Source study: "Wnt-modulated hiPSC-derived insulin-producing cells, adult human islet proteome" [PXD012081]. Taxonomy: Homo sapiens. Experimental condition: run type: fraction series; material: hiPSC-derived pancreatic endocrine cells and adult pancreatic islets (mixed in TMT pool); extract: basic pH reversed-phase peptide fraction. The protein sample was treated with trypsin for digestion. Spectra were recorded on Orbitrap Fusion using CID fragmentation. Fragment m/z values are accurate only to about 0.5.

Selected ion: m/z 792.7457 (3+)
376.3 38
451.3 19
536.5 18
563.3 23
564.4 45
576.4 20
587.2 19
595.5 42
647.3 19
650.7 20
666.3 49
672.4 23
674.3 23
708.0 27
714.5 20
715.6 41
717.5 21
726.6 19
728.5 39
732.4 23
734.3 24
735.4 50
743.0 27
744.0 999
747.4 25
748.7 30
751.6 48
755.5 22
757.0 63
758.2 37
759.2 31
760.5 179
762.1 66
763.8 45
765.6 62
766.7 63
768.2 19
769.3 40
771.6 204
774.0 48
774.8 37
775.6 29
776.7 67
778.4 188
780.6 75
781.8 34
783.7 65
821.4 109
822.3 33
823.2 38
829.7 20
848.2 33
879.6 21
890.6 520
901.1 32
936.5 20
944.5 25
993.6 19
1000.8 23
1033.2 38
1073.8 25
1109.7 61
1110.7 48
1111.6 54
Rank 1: [+229.1629]-C[+57.0215]WAQDPAERPDFGQIK[+229.1629]
Conf.: almost certain, 99%
Theoretical neutral mass: 2375.2098 Da
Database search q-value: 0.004
Species: Homo sapiens
Observed mass: 2375.215 Da
Order taken from the database: C1-W2, A3-D5, P6-R9, P10-D11, F12-Q14
Marked peaks: y1 (376.3) | b2 (576.4) | b9^2 (672.4) | y11^2 (744.0) | b11^2 (778.4) | y5 (821.4) | y5 M+1 (822.3) | b5 (890.6) | y14^2 (901.1) | b14^2 (944.5)